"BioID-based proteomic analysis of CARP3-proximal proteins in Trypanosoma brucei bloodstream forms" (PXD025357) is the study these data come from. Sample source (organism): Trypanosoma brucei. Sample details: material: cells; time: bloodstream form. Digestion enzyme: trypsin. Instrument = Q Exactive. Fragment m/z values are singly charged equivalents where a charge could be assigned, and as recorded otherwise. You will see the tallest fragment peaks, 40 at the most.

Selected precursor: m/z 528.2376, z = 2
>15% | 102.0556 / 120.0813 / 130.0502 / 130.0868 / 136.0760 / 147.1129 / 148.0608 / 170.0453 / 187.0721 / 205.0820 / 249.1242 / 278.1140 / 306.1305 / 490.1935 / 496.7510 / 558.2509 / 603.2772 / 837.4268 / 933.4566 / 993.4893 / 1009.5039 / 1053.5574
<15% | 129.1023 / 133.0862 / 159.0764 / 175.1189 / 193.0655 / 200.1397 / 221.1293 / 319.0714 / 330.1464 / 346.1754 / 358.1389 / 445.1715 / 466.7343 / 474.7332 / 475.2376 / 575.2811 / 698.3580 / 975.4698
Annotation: 102.0556 (immonium E); 120.0813 (immonium F); 130.0502 (y1-H2O); 136.0760 (immonium Y); 148.0608 (y1); 187.0721 (y2-H2O); 205.0820 (y2); 306.1305 (y3); 358.1389 (b3-H2O); 490.1935 (b4); 575.2811 (a5); 603.2772 (b5)
Leading candidate: [-17.0265]-QTYNIFTGE
Probability: 99%
Monoisotopic mass: 1054.4607 Da; Intensity explained: 41%; Source protein: Uncharacterized protein (Tb08.29H22.140, Q57W16); Protein positions: 223-231; Organism: Trypanosoma brucei; Observed mass: 1054.461 Da